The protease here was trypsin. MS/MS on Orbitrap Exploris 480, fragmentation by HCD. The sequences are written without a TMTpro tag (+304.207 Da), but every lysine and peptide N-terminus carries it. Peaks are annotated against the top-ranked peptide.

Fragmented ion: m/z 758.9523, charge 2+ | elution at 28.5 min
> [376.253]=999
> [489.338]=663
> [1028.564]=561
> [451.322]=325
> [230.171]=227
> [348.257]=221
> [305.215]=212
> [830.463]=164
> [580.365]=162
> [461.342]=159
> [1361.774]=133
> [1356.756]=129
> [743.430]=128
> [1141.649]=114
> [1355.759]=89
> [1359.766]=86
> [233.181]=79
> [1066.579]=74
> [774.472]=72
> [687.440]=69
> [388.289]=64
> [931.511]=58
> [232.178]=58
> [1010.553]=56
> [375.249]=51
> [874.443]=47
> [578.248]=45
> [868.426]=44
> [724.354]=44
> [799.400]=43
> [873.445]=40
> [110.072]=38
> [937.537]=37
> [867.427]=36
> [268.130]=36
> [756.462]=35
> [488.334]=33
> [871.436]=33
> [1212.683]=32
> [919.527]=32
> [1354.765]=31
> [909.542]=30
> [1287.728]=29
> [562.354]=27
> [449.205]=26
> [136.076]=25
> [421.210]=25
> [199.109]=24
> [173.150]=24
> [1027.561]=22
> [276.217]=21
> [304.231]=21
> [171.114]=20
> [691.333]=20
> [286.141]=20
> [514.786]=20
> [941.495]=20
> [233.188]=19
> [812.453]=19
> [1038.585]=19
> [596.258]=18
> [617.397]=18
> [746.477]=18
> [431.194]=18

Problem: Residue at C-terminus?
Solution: K, that is, lysine.

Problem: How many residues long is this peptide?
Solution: Its length is 8 residues.

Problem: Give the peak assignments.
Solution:
Imm-Y: 136.076
internal-PT-CO: 171.114
internal-PT: 199.109
internal-PTS-H2O: 268.130
internal-PTS: 286.141
whole tag: 305.215
a1: 348.257
b1: 376.253
internal-PTSY: 449.205
y1: 451.322
a2: 461.342
b2: 489.338
y6++: 514.786
y2-H2O: 562.354
internal-PTSYE: 578.248
y2: 580.365
b4: 687.440
y3: 743.430
a5: 746.477
b5-H2O: 756.462
b5: 774.472
y4-H2O: 812.453
y4: 830.463
a6: 909.542
b6-H2O: 919.527
y5: 931.511
b6: 937.537
y6-H2O: 1010.553
y6: 1028.564
a7: 1038.585
b7: 1066.579
y7: 1141.649

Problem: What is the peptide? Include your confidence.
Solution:
#1 ALPTSYEK 99%

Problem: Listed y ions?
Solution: y1, y2, y3, y4, y5, y6 and y7.

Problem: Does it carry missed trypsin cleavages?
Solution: No, none.

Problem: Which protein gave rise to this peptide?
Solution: Complement component C9 (C9, P06683), residues 323 to 330.

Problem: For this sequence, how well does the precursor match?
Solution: Error in ppm: +7.0 (calculated m/z 758.9470).